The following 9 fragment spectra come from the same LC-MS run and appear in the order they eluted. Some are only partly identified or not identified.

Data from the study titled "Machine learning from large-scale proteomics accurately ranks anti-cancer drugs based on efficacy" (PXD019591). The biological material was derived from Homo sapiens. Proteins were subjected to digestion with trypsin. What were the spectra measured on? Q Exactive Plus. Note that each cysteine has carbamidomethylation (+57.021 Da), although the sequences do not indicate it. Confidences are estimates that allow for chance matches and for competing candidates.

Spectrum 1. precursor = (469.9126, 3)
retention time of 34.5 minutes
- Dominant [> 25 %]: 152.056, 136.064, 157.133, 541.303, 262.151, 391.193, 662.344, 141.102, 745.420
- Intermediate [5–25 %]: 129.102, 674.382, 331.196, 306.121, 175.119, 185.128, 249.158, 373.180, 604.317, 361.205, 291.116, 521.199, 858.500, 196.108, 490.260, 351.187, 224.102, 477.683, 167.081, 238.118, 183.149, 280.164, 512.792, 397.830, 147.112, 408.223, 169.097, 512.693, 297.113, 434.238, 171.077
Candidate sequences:
#1 AITS[Phospho]PLAAGSKPSK | high
Assigned peaks: 129.102 is y1-H2O | 147.112 is y1 | 157.133 is a2 | 185.128 is b2 | 331.196 is y3 | 512.792 is y11-H3PO4^2+ | 674.382 is y7 | 745.420 is y8 | 858.500 is y9

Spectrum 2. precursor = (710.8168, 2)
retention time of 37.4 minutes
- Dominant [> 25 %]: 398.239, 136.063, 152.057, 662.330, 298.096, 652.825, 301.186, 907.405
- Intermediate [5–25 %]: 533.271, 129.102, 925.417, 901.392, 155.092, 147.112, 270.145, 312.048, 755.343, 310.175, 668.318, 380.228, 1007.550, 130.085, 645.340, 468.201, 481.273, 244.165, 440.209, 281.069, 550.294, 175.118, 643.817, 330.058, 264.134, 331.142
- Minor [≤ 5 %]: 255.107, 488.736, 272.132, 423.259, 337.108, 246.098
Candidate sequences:
#1 HCGLSLSST[Phospho]PPGK | medium
#2 HCGLSLSS[Phospho]TPPGK | very low
Assigned peaks for the leading candidate: 129.102 is y1-H2O | 130.085 is y1-NH3 | 147.112 is y1 | 298.096 is b2 | 301.186 is y3 | 331.142 is int(CGL) | 337.108 is b3-H2O | 380.228 is y4-H2O | 398.239 is y4 | 440.209 is a4 | 468.201 is b4 | 481.273 is y5-H3PO4 | 668.318 is b6 | 755.343 is b7 | 925.417 is b9-H3PO4

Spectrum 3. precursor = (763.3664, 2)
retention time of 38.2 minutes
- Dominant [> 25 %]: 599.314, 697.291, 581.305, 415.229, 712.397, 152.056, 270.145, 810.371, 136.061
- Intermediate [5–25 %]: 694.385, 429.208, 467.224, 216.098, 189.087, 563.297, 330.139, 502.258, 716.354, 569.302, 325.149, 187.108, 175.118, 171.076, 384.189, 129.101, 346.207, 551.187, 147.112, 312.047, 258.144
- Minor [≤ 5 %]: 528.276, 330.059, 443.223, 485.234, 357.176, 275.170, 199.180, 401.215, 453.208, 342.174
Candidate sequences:
#1 TSVSQNVIPS[Phospho]SAQK | low
#2 TSVSQNVIPSS[Phospho]AQK | low
Assigned peaks for the leading candidate: 129.101 is y1-H2O | 147.112 is y1 | 171.076 is b2-H2O | 187.108 is int(SV) | 189.087 is b2 | 216.098 is int(SQ) | 258.144 is y2-NH3 | 270.145 is b3-H2O | 275.170 is y2 | 330.139 is int(SQN) | 342.174 is int(QNV) | 346.207 is y3 | 357.176 is b4-H2O | 415.229 is y4-H2O | 429.208 is int(VSQN) | 485.234 is b5-H2O | 502.258 is y5-H3PO4 | 551.187 is int(PS[Phospho]SAQ) | 599.314 is y6-H3PO4 | 697.291 is y6 | 712.397 is y7-H3PO4 | 716.354 is b7 | 810.371 is y7

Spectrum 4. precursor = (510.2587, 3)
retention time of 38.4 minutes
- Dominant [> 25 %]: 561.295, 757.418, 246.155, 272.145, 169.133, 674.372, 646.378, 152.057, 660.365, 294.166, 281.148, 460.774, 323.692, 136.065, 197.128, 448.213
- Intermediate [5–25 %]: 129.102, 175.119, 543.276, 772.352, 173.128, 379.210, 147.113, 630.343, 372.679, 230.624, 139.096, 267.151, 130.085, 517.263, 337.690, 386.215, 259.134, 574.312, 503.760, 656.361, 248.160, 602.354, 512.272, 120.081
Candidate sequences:
#1 RHPS[Phospho]TLPVISDAR | fairly high
#2 RHPST[Phospho]LPVISDAR | very low
Assigned peaks for the leading candidate: 169.133 is int(PV-CO) | 175.119 is y1 | 197.128 is int(PV) | 230.624 is b4-H3PO4^2+ | 246.155 is y2 | 272.145 is y5-H2O^2+ | 281.148 is b5-H3PO4^2+ | 294.166 is b2 | 337.690 is b6-H3PO4^2+ | 379.210 is y7^2+ | 386.215 is b7-H3PO4^2+ | 448.213 is y4 | 512.272 is int(PVISD) | 561.295 is y5 | 660.365 is y6 | 674.372 is b6-H3PO4 | 757.418 is y7 | 772.352 is b6

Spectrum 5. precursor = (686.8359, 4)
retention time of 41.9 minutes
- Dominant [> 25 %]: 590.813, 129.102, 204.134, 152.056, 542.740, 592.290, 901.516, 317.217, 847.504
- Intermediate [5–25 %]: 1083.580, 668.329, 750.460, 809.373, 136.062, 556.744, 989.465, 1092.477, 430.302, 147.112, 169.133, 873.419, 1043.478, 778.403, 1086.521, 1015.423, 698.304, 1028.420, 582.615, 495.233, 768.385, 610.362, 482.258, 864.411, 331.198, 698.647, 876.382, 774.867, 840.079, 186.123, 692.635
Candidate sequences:
#1 KPVGEVHSQFSTGHANS[Phospho]PCTIIIGK | low
#2 KPVGEVHS[Phospho]QFSTGHANSPCTIIIGK | very low
#3 KPVGEVHSQFST[Phospho]GHANSPCTIIIGK | very low
Assigned peaks for the leading candidate: 129.102 is y1-H2O | 147.112 is y1 | 186.123 is y2-H2O | 204.134 is y2 | 317.217 is y3 | 430.302 is y4 | 482.258 is int(PVGEV) | 610.362 is b6 | 774.867 is y14^2+ | 809.373 is y15-H2O^2+ | 873.419 is b17-H3PO4^2+ | 901.516 is y8 | 1092.477 is b20-H2O^2+

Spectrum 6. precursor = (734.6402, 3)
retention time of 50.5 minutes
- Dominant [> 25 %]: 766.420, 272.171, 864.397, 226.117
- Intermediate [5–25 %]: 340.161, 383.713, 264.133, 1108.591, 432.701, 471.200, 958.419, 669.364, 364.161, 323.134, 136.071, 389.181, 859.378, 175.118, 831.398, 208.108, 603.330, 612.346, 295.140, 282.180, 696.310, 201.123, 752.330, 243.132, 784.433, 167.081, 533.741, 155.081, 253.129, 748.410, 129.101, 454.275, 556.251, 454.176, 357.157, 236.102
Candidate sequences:
#1 NPQMPQYSS[Phospho]PQPGSALS[Phospho]PR | medium
#2 NPQMPQYS[Phospho]SPQPGSALS[Phospho]PR | very low
Assigned peaks for the leading candidate: 155.081 is int(PG) | 175.118 is y1 | 226.117 is int(PQ) | 272.171 is y2 | 323.134 is b3-NH3 | 340.161 is b3 | 357.157 is int(PQM) | 383.713 is y8-H3PO4^2+ | 389.181 is int(PQY) | 432.701 is y8^2+ | 454.176 is b4-NH3 | 454.275 is y4-H3PO4 | 471.200 is b4 | 612.346 is y6-H3PO4 | 669.364 is y7-H3PO4 | 696.310 is b6 | 766.420 is y8-H3PO4 | 859.378 is b7 | 864.397 is y8

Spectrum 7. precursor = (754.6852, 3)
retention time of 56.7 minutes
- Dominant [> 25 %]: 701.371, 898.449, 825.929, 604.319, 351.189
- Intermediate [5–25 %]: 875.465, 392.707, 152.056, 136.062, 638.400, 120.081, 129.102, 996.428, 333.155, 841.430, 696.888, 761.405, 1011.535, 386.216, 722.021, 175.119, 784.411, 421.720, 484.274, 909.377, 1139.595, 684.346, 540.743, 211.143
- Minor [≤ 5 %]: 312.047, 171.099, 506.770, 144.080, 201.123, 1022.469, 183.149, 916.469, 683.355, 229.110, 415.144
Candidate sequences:
#1 S[Phospho]ESEVEEAAAIIAQRPDNPR | medium
#2 SES[Phospho]EVEEAAAIIAQRPDNPR | very low
Assigned peaks for the leading candidate: 175.119 is y1 | 386.216 is y3 | 415.144 is b4-H3PO4 | 696.888 is y13^2+ | 722.021 is parent-H3PO4^3+ | 761.405 is y14^2+ | 825.929 is y15^2+ | 875.465 is y16^2+

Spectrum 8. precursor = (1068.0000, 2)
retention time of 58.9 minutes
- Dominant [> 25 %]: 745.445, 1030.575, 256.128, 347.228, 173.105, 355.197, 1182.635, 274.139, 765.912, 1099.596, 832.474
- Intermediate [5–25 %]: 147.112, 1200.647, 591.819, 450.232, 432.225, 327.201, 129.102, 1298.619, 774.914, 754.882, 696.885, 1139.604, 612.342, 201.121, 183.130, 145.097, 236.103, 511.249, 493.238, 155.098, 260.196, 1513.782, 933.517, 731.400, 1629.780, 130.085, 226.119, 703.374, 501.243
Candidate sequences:
#1 TATVSS[Phospho]PLTS[Phospho]PTSPSTLSLK | medium
#2 TATVS[Phospho]SPLTS[Phospho]PTSPSTLSLK | very low
Assigned peaks for the leading candidate: 129.102 is y1-H2O | 130.085 is y1-NH3 | 145.097 is a2 | 147.112 is y1 | 201.121 is int(TV) | 256.128 is b3-H2O | 260.196 is y2 | 274.139 is b3 | 347.228 is y3 | 355.197 is b4-H2O | 745.445 is y7 | 754.882 is y14^2+ | 832.474 is y8 | 933.517 is y9 | 1030.575 is y10 | 1099.596 is y11-H3PO4 | 1200.647 is y12-H3PO4 | 1298.619 is y12

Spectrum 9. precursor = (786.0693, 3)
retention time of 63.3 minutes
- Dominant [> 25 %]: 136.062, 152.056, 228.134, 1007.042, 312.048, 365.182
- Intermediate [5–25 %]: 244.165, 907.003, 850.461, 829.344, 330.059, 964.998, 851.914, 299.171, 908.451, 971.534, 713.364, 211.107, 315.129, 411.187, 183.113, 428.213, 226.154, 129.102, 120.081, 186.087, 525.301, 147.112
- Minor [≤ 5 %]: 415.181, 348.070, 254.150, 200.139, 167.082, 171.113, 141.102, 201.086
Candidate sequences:
#1 INAELLFRPTALSTPSFSS[Phospho]PK | low
#2 INAELLFRPTALSTPSFS[Phospho]SPK | very low
#3 INAELLFRPTALSTPS[Phospho]FSSPK | very low
Assigned peaks for the leading candidate: 120.081 is imm(F) | 129.102 is y1-H2O | 147.112 is y1 | 200.139 is a2 | 211.107 is b2-NH3 | 226.154 is y2-H2O | 228.134 is b2 | 244.165 is y2 | 299.171 is b3 | 315.129 is int(NAE) | 411.187 is b4-NH3 | 415.181 is y7^2+ | 428.213 is b4 | 829.344 is y7 | 851.914 is y15^2+ | 908.451 is y16^2+ | 964.998 is y17^2+